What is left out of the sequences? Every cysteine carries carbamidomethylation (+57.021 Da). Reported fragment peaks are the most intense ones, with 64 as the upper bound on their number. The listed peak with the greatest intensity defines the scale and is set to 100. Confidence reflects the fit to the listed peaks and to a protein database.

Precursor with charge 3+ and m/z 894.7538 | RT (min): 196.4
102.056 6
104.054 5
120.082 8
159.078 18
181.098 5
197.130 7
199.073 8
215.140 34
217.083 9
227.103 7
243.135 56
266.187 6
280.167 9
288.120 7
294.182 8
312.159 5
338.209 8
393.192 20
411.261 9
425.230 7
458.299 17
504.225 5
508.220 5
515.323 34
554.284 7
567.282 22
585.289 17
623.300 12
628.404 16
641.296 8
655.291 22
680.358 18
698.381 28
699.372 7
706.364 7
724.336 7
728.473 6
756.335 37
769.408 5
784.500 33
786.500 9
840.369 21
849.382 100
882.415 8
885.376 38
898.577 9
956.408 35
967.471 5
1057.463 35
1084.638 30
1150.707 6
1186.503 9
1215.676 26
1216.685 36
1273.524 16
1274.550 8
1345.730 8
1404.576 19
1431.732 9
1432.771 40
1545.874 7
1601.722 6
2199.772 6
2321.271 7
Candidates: {"SAEPTVLASEPPVMSETAETFDSMR": 0.99}
Modifications: none
From protein: Protein SON (SON, P18583)
Protein positions: 1292-1316
Species: Homo sapiens
Order taken from the database: S1-A2, P4-V6, S9-E10, P11-V13, S23-R25
Peaks accounted for: 849.382: y15++, 885.376: y7, 756.335: y6, 956.408: y8, 1057.463: y9, 698.381: b7, 655.291: y5, 567.282: b6-H2O, 840.369: y15-H2O++, 393.192: y3, 1404.576: y12, 680.358: b7-H2O, 159.078: b2, 585.289: b6, 1273.524: y11, 411.261: int(PTVL), 1186.503: y10, 217.083: int(SE), 199.073: int(SE-H2O), 641.296: int(PPVMSE), 294.182: int(PPV), 120.082: imm. F, 227.103: int(EP), 197.130: int(PV), 288.120: b3, 102.056: imm. E, 967.471: b10-H2O, 769.408: b8, 104.054: imm. M, 508.220: y4

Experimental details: In terms of species, the sample is from Homo sapiens. Conditions of this sample: method: Q Exactive, LC-MS/MS. For these spectra the fragmentation method was HCD.